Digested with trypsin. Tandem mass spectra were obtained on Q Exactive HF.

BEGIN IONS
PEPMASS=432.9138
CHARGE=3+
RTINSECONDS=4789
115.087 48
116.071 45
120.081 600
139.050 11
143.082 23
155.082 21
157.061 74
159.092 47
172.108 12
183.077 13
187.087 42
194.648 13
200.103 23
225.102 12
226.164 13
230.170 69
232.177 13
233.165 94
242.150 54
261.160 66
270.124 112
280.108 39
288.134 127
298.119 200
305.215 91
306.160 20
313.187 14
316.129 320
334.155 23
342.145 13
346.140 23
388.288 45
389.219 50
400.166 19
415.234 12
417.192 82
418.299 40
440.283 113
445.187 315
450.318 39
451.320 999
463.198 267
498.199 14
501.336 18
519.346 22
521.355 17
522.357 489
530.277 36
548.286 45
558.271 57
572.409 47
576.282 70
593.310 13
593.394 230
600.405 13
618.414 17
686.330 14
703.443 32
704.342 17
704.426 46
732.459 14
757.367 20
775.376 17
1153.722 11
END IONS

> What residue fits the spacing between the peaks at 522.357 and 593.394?
The two peaks differ by 71.037; this matches alanine (A), residue mass 71.037.

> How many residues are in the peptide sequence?
A total of 8 residues.

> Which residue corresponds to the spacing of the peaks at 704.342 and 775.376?
Delta = 71.034; match: alanine (A) (residue mass 71.037).

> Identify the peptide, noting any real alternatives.
* EWFLQAAK(+304.21) (99%)

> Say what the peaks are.
  451.320 y1 +K(+304.21)
  226.164 y1++
  522.357 y2 +A
  593.394 y3 +A
  316.129 b2 +EW
  463.198 b3 +F
  576.282 b4 +L
  704.342 b5 +Q
  775.376 b6 +A
  703.443 y4-H2O
  704.426 y4-NH3
  298.119 b2-H2O
  445.187 b3-H2O
  558.271 b4-H2O
  686.330 b5-H2O
  757.367 b6-H2O
  288.134 a2
  548.286 a4
  115.087 internal AA-CO
  143.082 internal AA
  172.108 internal QA-CO
  200.103 internal QA
  233.165 internal FL-CO
  242.150 internal LQ
  261.160 internal FL
  306.160 internal WF-CO
  313.187 internal LQA
  334.155 internal WF
  389.219 internal FLQ
  120.081 immonium F
  159.092 immonium W
  305.215 tag ion

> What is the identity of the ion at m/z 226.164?
The signal at m/z 226.164 is annotated y1++: the last residue (K), charge 2+.

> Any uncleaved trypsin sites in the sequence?
No missed cleavages.